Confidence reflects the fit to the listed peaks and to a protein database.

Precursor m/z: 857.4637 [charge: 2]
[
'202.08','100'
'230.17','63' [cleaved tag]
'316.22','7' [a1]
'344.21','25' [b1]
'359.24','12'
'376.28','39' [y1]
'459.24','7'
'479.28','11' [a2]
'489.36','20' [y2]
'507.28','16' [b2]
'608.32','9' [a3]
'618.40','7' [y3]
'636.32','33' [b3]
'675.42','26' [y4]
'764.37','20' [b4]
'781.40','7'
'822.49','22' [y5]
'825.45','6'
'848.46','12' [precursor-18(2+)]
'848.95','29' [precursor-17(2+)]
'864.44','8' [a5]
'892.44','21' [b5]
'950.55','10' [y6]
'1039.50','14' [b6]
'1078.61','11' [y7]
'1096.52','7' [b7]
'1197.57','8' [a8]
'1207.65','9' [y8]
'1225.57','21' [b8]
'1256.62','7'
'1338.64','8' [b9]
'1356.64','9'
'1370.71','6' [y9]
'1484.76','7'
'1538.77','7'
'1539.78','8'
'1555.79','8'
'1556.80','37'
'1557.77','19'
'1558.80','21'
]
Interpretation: [TMT6plex]-NYEQQFGEIK[TMT6plex]
Estimated confidence: 0.99
Theoretical neutral mass: 1712.9139 Da
Share of listed intensity explained: 65%
Peptide ends: one end was not made by the enzyme

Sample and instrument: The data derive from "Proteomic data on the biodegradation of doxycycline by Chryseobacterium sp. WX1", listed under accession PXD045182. Sample source (organism): Chryseobacterium sp. P567. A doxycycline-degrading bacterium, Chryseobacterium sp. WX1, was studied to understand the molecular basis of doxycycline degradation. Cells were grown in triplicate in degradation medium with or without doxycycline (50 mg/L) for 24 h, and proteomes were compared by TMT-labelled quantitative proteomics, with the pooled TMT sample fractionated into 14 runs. The sample: strain: WX1; material: cells; time: 24 h; medium: doxycycline degradation medium. Proteolysis: trypsin. Run on Orbitrap Exploris 480, fragmented with HCD.